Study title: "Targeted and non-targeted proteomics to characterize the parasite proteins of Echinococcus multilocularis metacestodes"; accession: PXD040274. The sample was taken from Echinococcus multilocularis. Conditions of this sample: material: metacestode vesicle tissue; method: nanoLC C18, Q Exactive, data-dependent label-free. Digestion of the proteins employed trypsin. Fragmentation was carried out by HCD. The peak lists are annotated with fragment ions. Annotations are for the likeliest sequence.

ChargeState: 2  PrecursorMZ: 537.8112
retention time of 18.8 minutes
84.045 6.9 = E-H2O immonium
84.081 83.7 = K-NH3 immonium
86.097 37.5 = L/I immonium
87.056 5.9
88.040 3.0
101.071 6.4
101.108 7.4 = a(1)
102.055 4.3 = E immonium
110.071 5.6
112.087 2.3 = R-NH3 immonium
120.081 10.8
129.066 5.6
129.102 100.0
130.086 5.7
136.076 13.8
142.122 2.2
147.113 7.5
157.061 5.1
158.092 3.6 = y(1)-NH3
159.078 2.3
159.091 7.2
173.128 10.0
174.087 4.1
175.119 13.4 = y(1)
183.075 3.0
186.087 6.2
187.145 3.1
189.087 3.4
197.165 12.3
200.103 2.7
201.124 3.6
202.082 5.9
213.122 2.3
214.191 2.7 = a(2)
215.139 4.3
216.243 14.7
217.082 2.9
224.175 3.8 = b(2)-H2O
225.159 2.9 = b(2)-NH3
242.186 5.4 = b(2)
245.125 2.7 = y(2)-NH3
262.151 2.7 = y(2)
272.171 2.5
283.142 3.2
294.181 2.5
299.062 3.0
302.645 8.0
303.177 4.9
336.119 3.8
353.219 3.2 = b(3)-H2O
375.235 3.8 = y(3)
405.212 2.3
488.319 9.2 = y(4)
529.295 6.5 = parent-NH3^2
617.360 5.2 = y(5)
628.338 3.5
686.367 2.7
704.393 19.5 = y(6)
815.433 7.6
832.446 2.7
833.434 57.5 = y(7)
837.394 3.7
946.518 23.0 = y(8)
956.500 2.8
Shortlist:
1. KIESEIISR | confident, 99%
Mods: none | Backbone bonds with an ion: 8 of 8 | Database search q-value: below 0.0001 | Neutral mass: 1073.608 Da